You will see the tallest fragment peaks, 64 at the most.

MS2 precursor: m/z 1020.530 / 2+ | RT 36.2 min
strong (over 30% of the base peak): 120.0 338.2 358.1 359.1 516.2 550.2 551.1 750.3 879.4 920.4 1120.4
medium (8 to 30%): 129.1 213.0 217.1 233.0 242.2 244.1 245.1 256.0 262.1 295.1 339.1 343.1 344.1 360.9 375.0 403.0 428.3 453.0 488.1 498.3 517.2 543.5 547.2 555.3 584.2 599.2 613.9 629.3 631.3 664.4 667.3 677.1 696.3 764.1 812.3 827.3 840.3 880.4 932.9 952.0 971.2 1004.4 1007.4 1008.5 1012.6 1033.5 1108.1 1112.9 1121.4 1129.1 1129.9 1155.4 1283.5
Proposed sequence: ASPFLLQYIQESIPDYR
Certainty: high
Modified residues: none
Calculated monoisotopic mass: 2039.0364 Da
Explained intensity: 44%
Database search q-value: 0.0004
Observed mass: 2039.045 Da
Explained peaks:
y2 338.2
y3 453.0
y4 550.2
y6 750.3
y7 879.4
y8 1007.4
y9 1120.4
y10 1283.5
b3 256.0
b4 403.0
b5 516.2
b6 629.3
b8 920.4
b9 1033.5
b5-H2O 498.3
Imm-F 120.0
b5 iso1 517.2
y4 iso1 551.1
y7 iso1 880.4
y9 iso1 1121.4

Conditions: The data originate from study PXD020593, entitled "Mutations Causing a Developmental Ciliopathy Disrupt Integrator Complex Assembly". The study covers Drosophila melanogaster and Homo sapiens. Digested with trypsin. MS instrument: Orbitrap Fusion. Fragment tolerance: 0.5 m/z.